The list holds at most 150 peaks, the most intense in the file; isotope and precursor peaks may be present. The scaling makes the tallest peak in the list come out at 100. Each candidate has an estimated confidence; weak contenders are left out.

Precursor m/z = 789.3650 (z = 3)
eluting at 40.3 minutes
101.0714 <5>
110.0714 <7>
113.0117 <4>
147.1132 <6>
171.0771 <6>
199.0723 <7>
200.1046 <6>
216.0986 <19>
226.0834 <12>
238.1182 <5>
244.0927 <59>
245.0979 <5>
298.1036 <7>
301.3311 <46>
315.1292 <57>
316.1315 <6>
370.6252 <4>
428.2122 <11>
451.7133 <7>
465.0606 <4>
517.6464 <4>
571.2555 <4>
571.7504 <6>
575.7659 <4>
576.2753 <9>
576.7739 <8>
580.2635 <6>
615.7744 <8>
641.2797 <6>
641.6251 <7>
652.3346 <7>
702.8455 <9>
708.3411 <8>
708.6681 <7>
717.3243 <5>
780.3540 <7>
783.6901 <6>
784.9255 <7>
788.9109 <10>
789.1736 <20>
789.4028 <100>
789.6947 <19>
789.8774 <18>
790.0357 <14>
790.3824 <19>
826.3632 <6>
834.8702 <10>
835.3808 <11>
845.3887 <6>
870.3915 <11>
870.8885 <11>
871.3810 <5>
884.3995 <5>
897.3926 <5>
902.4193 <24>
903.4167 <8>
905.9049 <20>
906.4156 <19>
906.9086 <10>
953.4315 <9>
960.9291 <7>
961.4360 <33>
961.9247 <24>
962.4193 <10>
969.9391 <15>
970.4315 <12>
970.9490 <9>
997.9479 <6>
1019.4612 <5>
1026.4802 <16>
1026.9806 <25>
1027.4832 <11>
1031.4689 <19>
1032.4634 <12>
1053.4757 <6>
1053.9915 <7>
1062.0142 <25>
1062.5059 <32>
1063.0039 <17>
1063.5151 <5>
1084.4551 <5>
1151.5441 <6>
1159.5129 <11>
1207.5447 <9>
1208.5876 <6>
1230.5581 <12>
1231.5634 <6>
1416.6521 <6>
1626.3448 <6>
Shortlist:
* NEAIQAAHDSVAQEGQCRVD(-18.01)DK, 45%
* NEAIQAAHDSVAQEGQCRVDD(-18.01)K, 45%
Source protein: Ubiquitin carboxyl-terminal hydrolase isozyme L1 (Uchl1, Q9R0P9)
Fragment ions for the first candidate:
147.1132 → y1 +K
717.3243 → y6
845.3887 → y7 +Q
902.4193 → y8 +G
451.7133 → y8++
1031.4689 → y9 +E
1159.5129 → y10 +Q
580.2635 → y10++
1230.5581 → y11 +A
615.7744 → y11++
1416.6521 → y13 +SV
834.8702 → y15++ +HD
870.3915 → y16++ +A
905.9049 → y17++ +A
969.9391 → y18++ +Q
1026.4802 → y19++ +I
1062.0142 → y20++ +A
244.0927 → b2 +NE
315.1292 → b3 +A
428.2122 → b4 +I
171.0771 → y3-H2O++
884.3995 → y8-H2O
571.2555 → y10-H2O++
571.7504 → y10-NH3++
826.3632 → y15-NH3++
897.3926 → y17-NH3++
960.9291 → y18-H2O++
961.4360 → y18-NH3++
1053.4757 → y20-NH3++
226.0834 → b2-H2O
298.1036 → b3-NH3
1019.4612 → b10-H2O
216.0986 → a2
783.6901 → precursor-NH3+++
200.1046 → internal QA
101.0714 → Q immonium
110.0714 → H immonium
245.0979 → b2 isotope
316.1315 → b3 isotope
870.8885 → y16++ isotope
903.4167 → y8 isotope
1026.9806 → y19++ isotope
1027.4832 → y19++ 2nd isotope
1032.4634 → y9 isotope
1231.5634 → y11 isotope

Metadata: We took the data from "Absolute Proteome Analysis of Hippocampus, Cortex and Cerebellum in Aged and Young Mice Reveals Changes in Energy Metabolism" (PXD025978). Species sampled: Mus musculus. Recorded for this sample: strain: C57BL/10J; extract: SDS lysate, MED FASP LysC and trypsin digest. Proteins were cut into peptides with trypsin. Spectra were recorded on Q Exactive HF using HCD fragmentation.